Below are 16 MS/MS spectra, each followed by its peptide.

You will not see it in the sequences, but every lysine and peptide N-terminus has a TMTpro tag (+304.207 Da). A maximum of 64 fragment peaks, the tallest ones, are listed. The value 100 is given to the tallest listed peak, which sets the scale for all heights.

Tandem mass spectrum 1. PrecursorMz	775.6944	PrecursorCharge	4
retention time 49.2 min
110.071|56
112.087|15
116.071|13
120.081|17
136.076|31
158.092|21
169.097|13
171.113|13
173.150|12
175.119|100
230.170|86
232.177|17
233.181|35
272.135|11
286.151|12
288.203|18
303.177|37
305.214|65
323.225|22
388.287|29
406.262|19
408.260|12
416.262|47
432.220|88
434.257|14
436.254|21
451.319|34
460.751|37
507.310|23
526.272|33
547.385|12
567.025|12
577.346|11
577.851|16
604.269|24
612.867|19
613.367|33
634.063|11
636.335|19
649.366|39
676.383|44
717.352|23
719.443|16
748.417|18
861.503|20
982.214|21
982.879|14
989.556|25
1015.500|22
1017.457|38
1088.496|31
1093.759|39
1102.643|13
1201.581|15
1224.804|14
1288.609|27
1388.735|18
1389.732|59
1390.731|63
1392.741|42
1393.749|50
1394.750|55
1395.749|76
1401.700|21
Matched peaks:
175.119	y1
303.177	y3
432.220	y4
604.269	y6
717.352	y7
1017.457	y10
1088.496	y11
1201.581	y12
1288.609	y13
1401.700	y14
567.025	b7^3+
158.092	y1-NH3
286.151	y3-NH3
112.087	imm. R-NH3
305.214	intact tag
Peptide call: AKESLKELSLAGNELGDEGAR
Estimated probability: 0.99
Could also be: nothing close
Backbone bonds with an ion: 10 of 20

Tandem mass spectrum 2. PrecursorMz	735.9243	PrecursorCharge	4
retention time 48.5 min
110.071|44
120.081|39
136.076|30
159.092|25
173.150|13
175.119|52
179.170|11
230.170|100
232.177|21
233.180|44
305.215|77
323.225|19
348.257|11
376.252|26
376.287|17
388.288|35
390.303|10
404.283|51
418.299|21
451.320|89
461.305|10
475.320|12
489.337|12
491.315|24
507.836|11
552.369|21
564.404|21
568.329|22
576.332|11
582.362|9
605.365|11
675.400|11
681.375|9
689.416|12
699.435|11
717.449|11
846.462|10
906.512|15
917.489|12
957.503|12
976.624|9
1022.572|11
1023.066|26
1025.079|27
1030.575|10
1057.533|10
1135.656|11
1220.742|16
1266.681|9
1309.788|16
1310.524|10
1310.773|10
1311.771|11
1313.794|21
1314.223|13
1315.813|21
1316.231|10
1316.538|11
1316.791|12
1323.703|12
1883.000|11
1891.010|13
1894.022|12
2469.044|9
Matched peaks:
451.320	y1
552.369	y2
699.435	y3
675.400	y9^3+
404.283	b1
491.315	b2
846.462	b5
917.489	b6
1030.575	b7
376.287	a1
120.081	imm. F
305.215	intact tag
Peptide call: VSPEEAIKCEDKFTK
Estimated probability: 0.99
Could also be: nothing close
Backbone bonds with an ion: 8 of 14

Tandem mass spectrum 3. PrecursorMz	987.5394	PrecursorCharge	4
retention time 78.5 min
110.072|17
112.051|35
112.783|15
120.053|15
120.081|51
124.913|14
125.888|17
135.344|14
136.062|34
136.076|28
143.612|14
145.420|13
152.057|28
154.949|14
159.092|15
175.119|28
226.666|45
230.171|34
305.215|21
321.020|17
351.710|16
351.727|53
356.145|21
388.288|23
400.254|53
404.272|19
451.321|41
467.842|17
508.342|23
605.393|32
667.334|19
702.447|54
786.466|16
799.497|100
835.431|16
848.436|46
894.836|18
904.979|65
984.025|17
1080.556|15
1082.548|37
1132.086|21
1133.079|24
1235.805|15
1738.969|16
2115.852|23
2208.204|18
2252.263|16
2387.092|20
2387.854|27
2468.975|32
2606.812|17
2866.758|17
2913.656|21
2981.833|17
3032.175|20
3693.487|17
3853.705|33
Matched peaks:
451.321	y1
508.342	y2
605.393	y3
702.447	y4
351.727	y4^2+
799.497	y5
400.254	y5^2+
786.466	y12^2+
848.436	b13^2+
904.979	b14^2+
1082.548	b17^2+
1132.086	b18^2+
356.145	int PEE
120.081	imm. F
136.076	imm. Y
305.215	intact tag
Peptide call: SLQYSRQEGLDGGLPEEVLFGNLDLLPPPGK
Estimated probability: 0.90
Could also be: nothing close
Backbone bonds with an ion: 10 of 30

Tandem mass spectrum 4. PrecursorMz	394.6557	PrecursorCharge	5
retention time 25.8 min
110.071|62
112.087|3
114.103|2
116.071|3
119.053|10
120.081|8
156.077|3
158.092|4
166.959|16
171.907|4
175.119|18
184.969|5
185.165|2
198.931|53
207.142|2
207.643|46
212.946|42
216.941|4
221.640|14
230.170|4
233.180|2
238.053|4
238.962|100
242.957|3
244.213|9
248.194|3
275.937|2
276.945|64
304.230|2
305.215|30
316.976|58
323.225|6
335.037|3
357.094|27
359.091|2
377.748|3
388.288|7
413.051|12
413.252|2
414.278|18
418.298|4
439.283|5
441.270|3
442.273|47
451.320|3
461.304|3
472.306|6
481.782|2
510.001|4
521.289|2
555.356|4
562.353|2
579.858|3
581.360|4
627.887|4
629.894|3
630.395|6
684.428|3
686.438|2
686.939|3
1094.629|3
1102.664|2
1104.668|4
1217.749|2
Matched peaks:
175.119	y1
377.748	y3^2+
439.283	y5^3+
472.306	y6^3+
510.001	y7^3+
442.273	b1
221.640	b1^2+
555.356	b2
158.092	y1-NH3
414.278	a1
110.071	imm. H
112.087	imm. R-NH3
120.081	imm. F
305.215	intact tag
Peptide call: HIVKEFKR
Estimated probability: 0.99
Could also be: nothing close
Backbone bonds with an ion: 5 of 7

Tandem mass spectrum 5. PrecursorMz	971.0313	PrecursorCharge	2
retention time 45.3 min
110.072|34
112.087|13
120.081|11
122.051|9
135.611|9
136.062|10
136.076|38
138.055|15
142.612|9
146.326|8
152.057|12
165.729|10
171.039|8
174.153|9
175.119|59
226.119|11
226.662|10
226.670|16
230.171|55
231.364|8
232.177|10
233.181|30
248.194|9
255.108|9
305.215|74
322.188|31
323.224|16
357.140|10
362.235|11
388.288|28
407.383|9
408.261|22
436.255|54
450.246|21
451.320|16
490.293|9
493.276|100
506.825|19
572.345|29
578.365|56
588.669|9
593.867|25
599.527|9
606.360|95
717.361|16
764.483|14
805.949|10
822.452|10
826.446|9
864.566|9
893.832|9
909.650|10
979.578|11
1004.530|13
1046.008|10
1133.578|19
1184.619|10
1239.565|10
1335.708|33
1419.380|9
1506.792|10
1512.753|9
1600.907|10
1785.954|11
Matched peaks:
764.483	y4
979.578	y6
490.293	y6^2+
1335.708	y10
436.255	b1
493.276	b2
606.360	b3
408.261	a1
578.365	a3
357.140	int PGSD
305.215	intact tag
Peptide call: MGLPGSDSQKELA
Estimated probability: 0.90
Could also be: nothing close
Backbone bonds with an ion: 5 of 12

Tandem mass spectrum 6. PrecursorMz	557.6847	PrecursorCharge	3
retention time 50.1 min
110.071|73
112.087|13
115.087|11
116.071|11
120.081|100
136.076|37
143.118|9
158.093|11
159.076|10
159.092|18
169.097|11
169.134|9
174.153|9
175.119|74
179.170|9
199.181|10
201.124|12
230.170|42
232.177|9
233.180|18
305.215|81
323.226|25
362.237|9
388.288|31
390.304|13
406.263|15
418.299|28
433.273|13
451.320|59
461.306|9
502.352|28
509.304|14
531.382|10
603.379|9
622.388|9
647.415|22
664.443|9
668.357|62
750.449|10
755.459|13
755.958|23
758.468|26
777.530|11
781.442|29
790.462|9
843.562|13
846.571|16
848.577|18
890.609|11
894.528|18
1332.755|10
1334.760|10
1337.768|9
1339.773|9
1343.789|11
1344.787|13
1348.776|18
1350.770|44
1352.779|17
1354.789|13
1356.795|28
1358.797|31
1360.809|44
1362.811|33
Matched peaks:
175.119	y1
664.443	y3
777.530	y4
890.609	y5
502.352	y6^2+
406.263	b1
668.357	b3
781.442	b4
894.528	b5
158.093	y1-NH3
647.415	y3-NH3
112.087	imm. R-NH3
120.081	imm. F
305.215	intact tag
Peptide call: TFDLLIGKR
Estimated probability: 0.99
Could also be: nothing close
Backbone bonds with an ion: 6 of 8

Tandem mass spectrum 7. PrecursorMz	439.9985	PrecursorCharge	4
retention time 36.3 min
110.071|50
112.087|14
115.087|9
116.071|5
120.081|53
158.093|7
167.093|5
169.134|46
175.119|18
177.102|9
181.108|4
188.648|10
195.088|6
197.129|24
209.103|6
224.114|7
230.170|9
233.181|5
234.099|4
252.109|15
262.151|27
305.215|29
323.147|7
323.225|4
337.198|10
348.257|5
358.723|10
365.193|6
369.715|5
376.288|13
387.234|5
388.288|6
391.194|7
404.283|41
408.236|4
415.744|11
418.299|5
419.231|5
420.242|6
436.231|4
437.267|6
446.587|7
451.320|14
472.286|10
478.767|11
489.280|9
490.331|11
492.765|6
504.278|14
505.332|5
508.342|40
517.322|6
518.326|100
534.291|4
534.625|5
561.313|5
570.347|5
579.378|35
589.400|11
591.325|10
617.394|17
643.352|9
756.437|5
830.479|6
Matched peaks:
175.119	y1
262.151	y2
391.194	y3
504.278	y4
387.234	y6^2+
489.280	y8^2+
591.325	y10^2+
446.587	y11^3+
420.242	b1
419.231	b5^2+
492.765	b6^2+
158.093	y1-NH3
643.352	y5-NH3
756.437	y6-NH3
112.087	imm. R-NH3
120.081	imm. F
305.215	intact tag
Peptide call: DRGFGFIRLESR
Estimated probability: 0.99
Could also be: nothing close
Backbone bonds with an ion: 9 of 11

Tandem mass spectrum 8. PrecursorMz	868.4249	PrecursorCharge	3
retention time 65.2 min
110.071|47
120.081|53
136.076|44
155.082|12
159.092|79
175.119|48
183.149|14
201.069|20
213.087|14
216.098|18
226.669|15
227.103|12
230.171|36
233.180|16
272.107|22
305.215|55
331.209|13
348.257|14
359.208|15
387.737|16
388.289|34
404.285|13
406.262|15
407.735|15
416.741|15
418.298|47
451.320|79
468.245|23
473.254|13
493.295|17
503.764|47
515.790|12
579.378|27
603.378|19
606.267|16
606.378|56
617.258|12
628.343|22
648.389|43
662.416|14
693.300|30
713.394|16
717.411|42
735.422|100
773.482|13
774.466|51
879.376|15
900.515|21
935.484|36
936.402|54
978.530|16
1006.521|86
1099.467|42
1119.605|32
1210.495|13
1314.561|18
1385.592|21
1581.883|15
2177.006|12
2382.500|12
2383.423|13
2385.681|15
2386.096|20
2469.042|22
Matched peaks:
175.119	y1
606.267	y5
693.300	y6
879.376	y7
936.402	y8
1099.467	y9
1314.561	y11
1385.592	y12
418.298	b1
648.389	b3
735.422	b4
935.484	b6
1006.521	b7
1119.605	b8
1210.495	y10-NH3
717.411	b4-H2O
978.530	a7
201.069	int PC
216.098	int SQ
272.107	int PCA
136.076	imm. Y
159.092	imm. W
305.215	intact tag
Peptide call: LTESPCALVASQYGWSGNMER
Estimated probability: 0.99
Could also be: nothing close
Backbone bonds with an ion: 14 of 20

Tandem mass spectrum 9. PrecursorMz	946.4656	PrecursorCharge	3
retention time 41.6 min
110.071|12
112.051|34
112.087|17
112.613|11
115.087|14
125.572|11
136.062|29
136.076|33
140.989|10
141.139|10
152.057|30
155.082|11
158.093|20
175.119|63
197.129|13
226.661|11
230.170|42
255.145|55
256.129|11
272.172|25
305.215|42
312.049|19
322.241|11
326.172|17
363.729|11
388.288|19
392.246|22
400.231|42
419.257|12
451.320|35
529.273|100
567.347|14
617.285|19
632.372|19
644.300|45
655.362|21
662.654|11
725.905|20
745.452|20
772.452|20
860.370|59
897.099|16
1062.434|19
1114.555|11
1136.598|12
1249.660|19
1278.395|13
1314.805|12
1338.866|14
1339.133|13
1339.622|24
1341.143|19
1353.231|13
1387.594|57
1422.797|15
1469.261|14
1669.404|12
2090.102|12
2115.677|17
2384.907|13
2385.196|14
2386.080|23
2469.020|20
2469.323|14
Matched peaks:
175.119	y1
272.172	y2
400.231	y4
529.273	y5
644.300	y6
860.370	y8
1062.434	y10
1387.594	y13
419.257	b1
632.372	b3
745.452	b4
725.905	b10^2+
158.093	y1-NH3
255.145	y2-NH3
1249.660	b8-NH3
197.129	int PV
326.172	int PVE
112.087	imm. R-NH3
136.076	imm. Y
305.215	intact tag
Peptide call: NVNIYRDSAIPVESDTDDEGAPR
Estimated probability: 0.99
Could also be: nothing close
Backbone bonds with an ion: 11 of 22

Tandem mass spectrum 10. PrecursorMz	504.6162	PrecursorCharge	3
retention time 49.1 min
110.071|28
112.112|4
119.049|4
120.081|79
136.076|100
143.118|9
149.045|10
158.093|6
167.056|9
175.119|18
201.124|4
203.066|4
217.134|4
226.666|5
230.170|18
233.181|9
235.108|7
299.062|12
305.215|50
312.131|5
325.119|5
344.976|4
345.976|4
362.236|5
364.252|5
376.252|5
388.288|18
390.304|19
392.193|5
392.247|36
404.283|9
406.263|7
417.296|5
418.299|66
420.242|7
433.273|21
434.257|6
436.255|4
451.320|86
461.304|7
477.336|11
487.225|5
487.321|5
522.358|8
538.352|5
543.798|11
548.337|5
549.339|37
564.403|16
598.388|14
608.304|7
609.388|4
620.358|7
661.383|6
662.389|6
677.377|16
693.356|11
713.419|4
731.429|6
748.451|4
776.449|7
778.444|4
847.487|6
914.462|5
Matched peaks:
451.320	y1
598.388	y2
713.419	y3
418.299	b1
549.339	b2
914.462	b5
390.304	a1
203.066	int SD
120.081	imm. F
136.076	imm. Y
305.215	intact tag
Peptide call: IMYSDFK
Estimated probability: 0.95
Could also be: nothing close
Backbone bonds with an ion: 5 of 6

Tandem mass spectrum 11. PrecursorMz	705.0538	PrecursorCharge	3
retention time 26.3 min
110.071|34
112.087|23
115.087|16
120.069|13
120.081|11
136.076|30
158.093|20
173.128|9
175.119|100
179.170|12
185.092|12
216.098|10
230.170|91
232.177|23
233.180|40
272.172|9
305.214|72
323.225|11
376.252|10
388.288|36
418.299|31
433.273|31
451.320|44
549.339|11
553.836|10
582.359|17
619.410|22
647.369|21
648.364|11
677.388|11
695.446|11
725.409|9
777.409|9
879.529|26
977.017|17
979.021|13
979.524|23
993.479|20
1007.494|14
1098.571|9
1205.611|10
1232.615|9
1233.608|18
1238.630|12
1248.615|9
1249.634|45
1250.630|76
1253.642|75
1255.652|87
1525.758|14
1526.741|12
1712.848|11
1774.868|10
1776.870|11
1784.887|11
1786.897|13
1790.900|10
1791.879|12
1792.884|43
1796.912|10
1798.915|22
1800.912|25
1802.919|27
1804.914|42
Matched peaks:
451.320	y1
582.359	y2
695.446	y3
879.529	y5
553.836	y7^2+
433.273	b1
648.364	b3
777.409	b4
1007.494	b6
112.087	imm. R-NH3
305.214	intact tag
Peptide call: QSQETEARPSIMK
Estimated probability: 0.90
Could also be: nothing close
Backbone bonds with an ion: 8 of 12

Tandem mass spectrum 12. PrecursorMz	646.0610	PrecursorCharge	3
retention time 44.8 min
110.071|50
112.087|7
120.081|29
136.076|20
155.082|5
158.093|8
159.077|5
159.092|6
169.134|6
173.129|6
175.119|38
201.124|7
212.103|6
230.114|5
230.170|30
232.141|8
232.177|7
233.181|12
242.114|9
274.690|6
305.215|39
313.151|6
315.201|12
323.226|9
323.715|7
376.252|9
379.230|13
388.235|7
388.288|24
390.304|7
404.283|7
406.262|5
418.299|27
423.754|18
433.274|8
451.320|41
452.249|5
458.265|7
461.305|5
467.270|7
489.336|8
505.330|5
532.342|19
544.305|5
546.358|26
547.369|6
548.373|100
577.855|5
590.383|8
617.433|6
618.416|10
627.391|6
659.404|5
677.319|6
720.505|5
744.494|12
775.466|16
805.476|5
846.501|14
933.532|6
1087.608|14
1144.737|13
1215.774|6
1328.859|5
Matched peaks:
451.320	y1
548.373	y2
274.690	y2^2+
418.299	b1
546.358	b2
775.466	b4
846.501	b5
933.532	b6
1087.608	b8-H2O
390.304	a1
212.103	int ASA-H2O
230.114	int ASA
305.215	intact tag
Peptide call: LQTQASATVAIPK
Estimated probability: 0.99
Could also be: nothing close
Backbone bonds with an ion: 7 of 12

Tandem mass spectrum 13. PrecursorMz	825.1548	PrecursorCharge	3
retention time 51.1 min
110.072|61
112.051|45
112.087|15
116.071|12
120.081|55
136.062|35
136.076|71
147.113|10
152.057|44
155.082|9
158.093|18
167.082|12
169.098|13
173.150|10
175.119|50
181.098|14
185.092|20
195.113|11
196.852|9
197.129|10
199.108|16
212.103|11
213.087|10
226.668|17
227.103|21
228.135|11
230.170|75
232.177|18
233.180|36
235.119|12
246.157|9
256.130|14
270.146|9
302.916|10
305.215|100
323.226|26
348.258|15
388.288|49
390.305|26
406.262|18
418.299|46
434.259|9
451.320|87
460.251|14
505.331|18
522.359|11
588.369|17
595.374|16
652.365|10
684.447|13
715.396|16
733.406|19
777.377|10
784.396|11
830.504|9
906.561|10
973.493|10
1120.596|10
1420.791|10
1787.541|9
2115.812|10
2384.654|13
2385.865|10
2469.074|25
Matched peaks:
451.320	y1
595.374	y3
684.447	y7^2+
418.299	b1
505.331	b2
652.365	b3
588.369	b3-CH4SO
390.305	a1
305.215	intact tag
Peptide call: ISM(+15.99)PEIDLNLKGSK
Estimated probability: 0.90
Could also be: nothing close
Backbone bonds with an ion: 6 of 13

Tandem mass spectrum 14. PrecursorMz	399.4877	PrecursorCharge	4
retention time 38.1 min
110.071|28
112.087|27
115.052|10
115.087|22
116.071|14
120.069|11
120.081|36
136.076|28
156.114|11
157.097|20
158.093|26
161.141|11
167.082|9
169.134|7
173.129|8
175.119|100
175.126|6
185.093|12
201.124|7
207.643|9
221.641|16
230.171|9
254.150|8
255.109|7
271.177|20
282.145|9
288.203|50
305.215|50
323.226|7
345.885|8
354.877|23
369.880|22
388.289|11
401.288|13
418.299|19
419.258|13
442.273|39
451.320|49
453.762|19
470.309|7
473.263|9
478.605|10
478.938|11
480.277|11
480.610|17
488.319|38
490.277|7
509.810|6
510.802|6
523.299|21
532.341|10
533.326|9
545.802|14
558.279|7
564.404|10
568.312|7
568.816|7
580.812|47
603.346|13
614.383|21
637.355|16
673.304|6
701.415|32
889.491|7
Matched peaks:
175.119	y1
288.203	y2
401.288	y3
488.319	y4
603.346	y5
453.762	y7^2+
354.877	y8^3+
418.299	b1
533.326	b2
369.880	b6^3+
158.093	y1-NH3
271.177	y2-NH3
470.309	y4-H2O
889.491	y7-NH3
523.299	y8-NH3^2+
580.812	y9-NH3^2+
545.802	b6-NH3^2+
173.129	int SI-CO
201.124	int SI
112.087	imm. R-NH3
120.081	imm. F
305.215	intact tag
Peptide call: LDRFRDSILR
Estimated probability: 0.99
Could also be: nothing close
Backbone bonds with an ion: 8 of 9

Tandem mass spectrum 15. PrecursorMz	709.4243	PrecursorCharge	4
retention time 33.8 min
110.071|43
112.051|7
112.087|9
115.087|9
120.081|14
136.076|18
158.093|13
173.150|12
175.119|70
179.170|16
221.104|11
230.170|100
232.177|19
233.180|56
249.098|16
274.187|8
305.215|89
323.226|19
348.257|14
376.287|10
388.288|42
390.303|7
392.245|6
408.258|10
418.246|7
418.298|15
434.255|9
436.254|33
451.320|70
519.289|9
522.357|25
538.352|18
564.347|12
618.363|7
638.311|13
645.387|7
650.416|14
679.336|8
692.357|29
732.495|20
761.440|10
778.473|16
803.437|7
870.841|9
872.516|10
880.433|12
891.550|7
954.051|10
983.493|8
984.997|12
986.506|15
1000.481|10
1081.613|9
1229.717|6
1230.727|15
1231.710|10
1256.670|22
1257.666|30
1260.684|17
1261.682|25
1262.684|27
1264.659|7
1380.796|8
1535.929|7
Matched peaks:
451.320	y1
522.357	y2
650.416	y3
778.473	y4
891.550	y5
1535.929	y8
436.254	b1
761.440	y4-NH3
519.289	b2-CH4SO
618.363	b3-CH4SO
803.437	b5-CH4SO
408.258	a1
305.215	intact tag
Peptide call: MM(+15.99)VANKPDKIQQAK
Estimated probability: 0.95
Could also be: M(+15.99)MVANKPDKIQQAK (0.05)
Localization is not certain.
Backbone bonds with an ion: 7 of 13

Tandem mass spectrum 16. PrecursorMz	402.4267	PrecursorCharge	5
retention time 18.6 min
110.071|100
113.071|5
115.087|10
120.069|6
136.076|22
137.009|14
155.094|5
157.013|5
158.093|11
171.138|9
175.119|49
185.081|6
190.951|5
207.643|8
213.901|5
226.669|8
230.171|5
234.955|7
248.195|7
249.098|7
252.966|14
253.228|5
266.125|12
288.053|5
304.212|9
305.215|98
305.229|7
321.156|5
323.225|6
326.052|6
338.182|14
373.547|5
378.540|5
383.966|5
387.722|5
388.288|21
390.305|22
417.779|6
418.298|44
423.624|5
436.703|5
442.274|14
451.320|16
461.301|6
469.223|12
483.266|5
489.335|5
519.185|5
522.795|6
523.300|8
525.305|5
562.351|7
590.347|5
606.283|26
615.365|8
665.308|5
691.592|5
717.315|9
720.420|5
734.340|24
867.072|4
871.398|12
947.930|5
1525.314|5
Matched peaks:
175.119	y1
338.182	y2
469.223	y3
606.283	y4
734.340	y5
871.398	y6
418.298	b1
489.335	b2
158.093	y1-NH3
321.156	y2-NH3
717.315	y5-NH3
390.305	a1
266.125	int HQ
562.351	int EK
720.420	int ASEK
110.071	imm. H
136.076	imm. Y
305.215	intact tag
Peptide call: LASEKHQHMYR
Estimated probability: 0.99
Could also be: nothing close
Backbone bonds with an ion: 8 of 10

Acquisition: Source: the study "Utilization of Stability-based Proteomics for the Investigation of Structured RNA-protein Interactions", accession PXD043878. Species of origin: Homo sapiens. Sample conditions: strain: LNCaP; material: nuclear lysate. Digestion was done with trypsin. Instrument = Orbitrap Exploris 480; fragmentation = HCD.